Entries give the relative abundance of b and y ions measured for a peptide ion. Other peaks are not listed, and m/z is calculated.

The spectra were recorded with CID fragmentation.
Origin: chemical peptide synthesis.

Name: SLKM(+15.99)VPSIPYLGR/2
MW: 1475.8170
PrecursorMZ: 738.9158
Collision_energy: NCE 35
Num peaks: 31
232.140 1 y2+
329.218 3 b3+
345.224 1 y3+
380.207 1 b7++
403.232 1 y7++
436.749 1 b8++
451.758 1 y8++
476.254 6 b4+
485.276 1 b9++
501.293 1 y9++
508.288 1 y4+
574.810 1 y10++
575.322 30 b5+
605.341 26 y5+
623.349 2 b11++
638.858 32 y11++
651.860 1 b12++
672.375 4 b6+
695.400 3 y12++
718.425 3 y6+
759.407 1 b7+
805.457 3 y7+
872.491 13 b8+
902.509 100 y8+
969.544 1 b9+
1001.578 20 y9+
1132.607 1 b10+
1148.613 19 y10+
1245.691 2 b11+
1276.708 1 y11+
1302.713 1 b12+

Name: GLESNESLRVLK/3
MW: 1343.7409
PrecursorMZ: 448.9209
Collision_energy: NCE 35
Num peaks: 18
147.113 1 y1+
171.113 8 b2+
258.187 1 y4++
260.197 1 y2+
300.155 1 b3+
358.245 1 y6++
359.265 1 y3+
387.187 1 b4+
422.766 1 y7++
479.788 1 y8++
493.749 1 b9++
501.230 1 b5+
515.366 1 y4+
523.304 19 y9++
543.283 1 b10++
587.825 100 y10++
599.825 1 b11++
630.273 1 b6+

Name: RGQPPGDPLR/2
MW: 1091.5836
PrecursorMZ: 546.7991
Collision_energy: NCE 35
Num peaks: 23
175.119 5 y1+
214.130 1 b2+
279.156 1 y5++
288.203 1 y2+
297.161 1 b6++
327.682 1 y6++
342.188 1 b3+
376.208 1 y7++
385.256 84 y3+
403.201 1 b8++
439.241 1 b4+
440.238 1 y8++
500.283 1 y4+
536.294 1 b5+
557.304 1 y5+
593.315 1 b6+
654.357 1 y6+
708.342 100 b7+
751.410 1 y7+
805.395 1 b8+
879.468 1 y8+
918.479 3 b9+
936.490 1 y9+

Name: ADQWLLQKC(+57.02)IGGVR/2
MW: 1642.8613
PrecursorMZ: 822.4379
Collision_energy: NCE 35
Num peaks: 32
274.187 1 y2+
315.130 12 b3+
331.209 6 y3+
388.230 20 y4+
395.224 1 y7++
459.253 1 y8++
492.269 1 b8++
501.209 35 b4+
501.314 35 y5+
515.795 3 y9++
572.284 5 b9++
572.337 5 y10++
614.293 22 b5+
657.337 3 b11++
661.345 83 y6+
665.377 26 y11++
727.377 17 b6+
729.406 79 y12++
735.382 1 b13++
786.919 5 y13++
789.440 70 y7+
855.436 11 b7+
917.499 81 y8+
983.531 2 b8+
1030.583 100 y9+
1143.562 54 b9+
1143.667 54 y10+
1256.646 8 b10+
1313.667 3 b11+
1329.746 9 y11+
1370.688 1 b12+
1469.757 3 b13+

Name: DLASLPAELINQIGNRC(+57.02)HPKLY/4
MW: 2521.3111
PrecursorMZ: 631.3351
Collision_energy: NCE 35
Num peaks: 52
182.081 1 y1+
212.134 1 y3++
229.118 60 b2+
260.660 1 y4++
273.139 1 y6+++
295.165 3 y2+
300.155 33 b3+
325.173 1 y7+++
329.190 1 y5++
363.187 1 y8+++
382.194 1 y9+++
387.187 11 b4+
409.205 1 y6++
423.260 1 y3+
462.575 1 y11+++
487.255 1 y7++
500.271 13 b5+
500.589 13 y12+++
520.313 7 y4+
538.284 3 y13+++
544.277 3 y8++
572.788 9 y9++
597.324 2 b6+
618.993 3 y15+++
657.372 1 y5+
668.342 1 b18+++
668.361 1 b7+
693.359 4 y11++
750.380 10 y12++
781.086 2 b21+++
797.404 2 b8+
803.102 1 y21+++
806.922 19 y13++
817.403 1 y6+
853.465 3 b16++
863.464 10 y14++
910.488 1 b9+
927.986 11 y15++
933.481 1 b17++
963.504 4 y16++
973.504 1 y7+
1012.031 100 y17++
1023.572 1 b10+
1050.536 1 b19++
1068.573 2 y18++
1112.089 1 y19++
1114.584 1 b20++
1137.615 1 b11+
1144.568 1 y9+
1147.607 1 y20++
1204.149 1 y21++
1257.652 1 y10+

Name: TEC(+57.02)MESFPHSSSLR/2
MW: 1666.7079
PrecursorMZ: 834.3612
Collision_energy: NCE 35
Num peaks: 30
288.203 1 y2+
375.235 2 y3+
391.128 4 b3+
392.209 1 y7++
462.267 5 y4+
509.259 1 y9++
522.169 2 b4+
549.299 12 y5+
560.215 1 b9++
573.781 1 y10++
639.301 2 y11++
647.247 3 b11++
651.211 3 b5+
686.358 6 y6+
719.316 31 y12++
738.243 4 b6+
747.305 1 b13++
783.411 100 y7+
885.312 6 b7+
930.479 20 y8+
982.365 1 b8+
1017.511 28 y9+
1119.423 8 b9+
1146.554 14 y10+
1206.455 5 b10+
1277.594 7 y11+
1293.487 2 b11+
1380.520 1 b12+
1437.625 3 y12+
1493.604 3 b13+

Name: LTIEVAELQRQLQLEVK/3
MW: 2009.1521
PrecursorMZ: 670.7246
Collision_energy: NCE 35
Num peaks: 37
215.139 3 b2+
246.181 2 y2+
328.223 1 b3+
365.229 1 y6++
375.224 1 y3+
429.258 3 y7++
457.266 7 b4+
488.308 3 y4+
507.309 5 y8++
556.334 5 b5+
571.338 7 y9++
577.332 9 b10++
616.366 7 y5+
627.880 10 y10++
641.362 31 b11++
692.401 12 y11++
727.920 21 y12++
729.451 6 y6+
756.414 2 b7+
777.454 36 y13++
818.475 5 b14++
841.975 55 y14++
857.509 35 y7+
869.498 4 b8+
882.996 4 b15++
898.517 100 y15++
932.531 6 b16++
949.041 16 y16++
997.556 1 b9+
1013.610 1 y8+
1141.669 1 y9+
1153.658 2 b10+
1254.753 1 y10+
1281.716 1 b11+
1394.800 1 b12+
1454.833 1 y12+
1635.943 1 b14+

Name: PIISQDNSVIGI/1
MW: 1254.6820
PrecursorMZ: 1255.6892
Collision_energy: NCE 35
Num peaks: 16
401.276 1 y4+
411.260 2 b4+
488.308 1 y5+
539.319 12 b5+
602.351 1 y6+
654.346 13 b6+
717.378 5 y7+
768.389 15 b7+
845.436 13 y8+
855.421 6 b8+
932.468 24 y9+
954.489 36 b9+
1045.552 12 y10+
1067.573 100 b10+
1124.595 19 b11+
1158.636 2 y11+

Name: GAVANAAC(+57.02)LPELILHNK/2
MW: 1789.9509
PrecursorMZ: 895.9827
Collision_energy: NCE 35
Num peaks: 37
261.156 2 y2+
299.171 1 b4+
398.215 8 y3+
413.214 1 b5+
484.251 5 b6+
511.299 20 y4+
538.827 1 y9++
555.289 2 b7+
618.842 1 y10++
624.383 10 y5+
654.361 2 y11++
689.879 3 y12++
715.319 6 b8+
737.467 12 y6+
746.901 10 y13++
765.909 1 b15++
782.419 18 y14++
822.930 3 b16++
828.403 16 b9+
831.953 10 y15++
866.509 5 y7+
867.472 2 y16++
925.456 1 b10+
963.562 100 y8+
1054.499 4 b11+
1076.646 34 y9+
1167.583 6 b12+
1236.677 53 y10+
1280.667 14 b13+
1307.714 47 y11+
1378.751 17 y12+
1393.751 7 b14+
1492.794 10 y13+
1530.810 11 b15+
1563.831 2 y14+
1644.853 1 b16+
1662.900 1 y15+

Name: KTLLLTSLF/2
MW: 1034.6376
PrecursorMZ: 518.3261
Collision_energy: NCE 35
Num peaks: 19
166.086 28 y1+
230.150 1 b2+
279.170 13 y2+
285.205 1 b5++
335.729 1 b6++
343.234 4 b3+
366.202 13 y3+
379.245 1 b7++
435.787 13 b8++
456.318 27 b4+
467.250 74 y4+
569.402 100 b5+
580.334 22 y5+
670.450 31 b6+
693.418 6 y6+
757.482 16 b7+
806.502 2 y7+
870.566 90 b8+
907.550 1 y8+

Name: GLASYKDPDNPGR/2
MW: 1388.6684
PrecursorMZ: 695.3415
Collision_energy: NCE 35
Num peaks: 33
232.140 1 y2+
242.150 1 b3+
328.162 1 y6++
329.182 9 b4+
329.193 9 y3+
368.187 1 b7++
385.675 1 y7++
416.714 1 b8++
443.236 35 y4+
449.723 3 y8++
474.227 7 b9++
492.245 5 b5+
531.249 4 b10++
531.254 4 y9++
558.263 3 y5+
574.770 11 y10++
579.775 1 b11++
608.286 2 b12++
610.289 16 y11++
620.340 5 b6+
655.316 100 y6+
666.831 2 y12++
735.367 49 b7+
770.343 31 y7+
832.420 1 b8+
898.438 18 y8+
947.447 24 b9+
1061.490 14 b10+
1061.501 14 y9+
1148.533 3 y10+
1158.543 1 b11+
1215.564 2 b12+
1219.570 2 y11+